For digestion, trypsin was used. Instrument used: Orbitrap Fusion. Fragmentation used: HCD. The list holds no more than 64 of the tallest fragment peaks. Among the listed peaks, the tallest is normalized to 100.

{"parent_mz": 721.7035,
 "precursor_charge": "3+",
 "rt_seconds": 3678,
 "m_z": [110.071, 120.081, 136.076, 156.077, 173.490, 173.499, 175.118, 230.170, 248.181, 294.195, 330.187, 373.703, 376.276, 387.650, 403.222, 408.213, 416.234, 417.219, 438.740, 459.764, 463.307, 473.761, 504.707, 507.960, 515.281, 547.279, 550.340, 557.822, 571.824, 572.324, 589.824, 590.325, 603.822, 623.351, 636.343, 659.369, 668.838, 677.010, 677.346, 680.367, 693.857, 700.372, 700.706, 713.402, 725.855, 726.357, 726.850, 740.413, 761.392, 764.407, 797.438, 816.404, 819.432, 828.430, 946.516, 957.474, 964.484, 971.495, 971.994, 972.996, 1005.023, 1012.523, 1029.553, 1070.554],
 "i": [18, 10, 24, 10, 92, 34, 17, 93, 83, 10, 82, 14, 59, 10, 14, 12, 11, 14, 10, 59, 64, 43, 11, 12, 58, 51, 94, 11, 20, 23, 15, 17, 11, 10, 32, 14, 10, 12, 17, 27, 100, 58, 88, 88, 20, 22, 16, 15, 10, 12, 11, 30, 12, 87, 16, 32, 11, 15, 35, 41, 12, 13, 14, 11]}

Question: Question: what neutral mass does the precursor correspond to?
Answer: 2162.089 Da. Working: subtract the proton mass 1.00728 from the m/z, then multiply by 3.

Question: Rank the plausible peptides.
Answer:
1. [TMT6plex]-GRTDSSLM[Oxidation]LEDYSSK[TMT6plex] 99%

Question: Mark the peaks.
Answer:
y3	550.34
cleaved tag	230.17
precursor-CH4SO³⁺+i	700.71
y4	713.40
y5	828.43
b4²⁺	330.19
y2	463.31
y1	376.28
precursor-CH4SO³⁺	700.37
b8²⁺	547.28
b7²⁺	473.76
y6	957.47
b6-NH3	816.40
immonium Y	136.08
b11²⁺+i	726.36
b11²⁺	725.86
b7	946.52
b5²⁺	373.70
b6²⁺	417.22
b8-CH4SO	1029.55
b4	659.37
b6-H2O²⁺	408.21
b9²⁺	603.82
y7	1070.55

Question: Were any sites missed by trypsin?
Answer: 1 (after R2).

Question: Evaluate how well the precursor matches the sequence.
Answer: The deviation from the calculated m/z of 721.7050 is -2.0 ppm.